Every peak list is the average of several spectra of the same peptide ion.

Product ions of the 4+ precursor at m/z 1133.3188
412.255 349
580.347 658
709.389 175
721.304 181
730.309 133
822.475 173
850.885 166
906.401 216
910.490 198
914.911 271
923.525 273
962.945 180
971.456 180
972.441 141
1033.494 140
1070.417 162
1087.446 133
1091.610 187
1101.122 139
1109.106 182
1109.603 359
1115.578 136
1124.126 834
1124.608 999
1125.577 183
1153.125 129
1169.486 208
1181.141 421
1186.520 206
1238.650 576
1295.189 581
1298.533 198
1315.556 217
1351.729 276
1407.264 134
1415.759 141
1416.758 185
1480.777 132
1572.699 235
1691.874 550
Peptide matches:
1. QSNGLHGDYDVESGLQQLLDGSGLQVKPLGNNSWTLEPAPAPK | probable, 90%
Modifications: none
Calculated mass: 4529.2463 Da
Cleavages seen: 19 of 42
Source protein: Fe(3+) dicitrate transport protein FecA (fecA, P13036)
Species: Escherichia coli
Residues the ladder does not order: Q1-D10, S13-G14, G21-S22, G23-V26, P28-S33, P38-A39, P40-K43
Labelled peaks: 412.255 y4+ | 580.347 y6+ | 709.389 y7+ | 721.304 b14-H2O++ | 730.309 b14++ | 822.475 y8+ | 850.885 b16++ | 906.401 b17-NH3++ | 910.490 y17++ | 914.911 b17++ | 923.525 y9+ | 962.945 b18-NH3++ | 971.456 b18++ | 1070.417 b10-NH3+ | 1087.446 b10+ | 1109.106 y21++ | 1109.603 y10+ | 1115.578 y32+++ | 1169.486 b11-NH3+ | 1181.141 y23++ | 1186.520 b11+ | 1238.650 y24++ | 1295.189 y25++ | 1298.533 b12-NH3+ | 1315.556 b12+ | 1351.729 y26++ | 1407.264 y27-NH3++ | 1415.759 y27++ | 1572.699 b15+ | 1691.874 y16+

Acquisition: Taxon: Escherichia coli. Note that fragmentation was by HCD.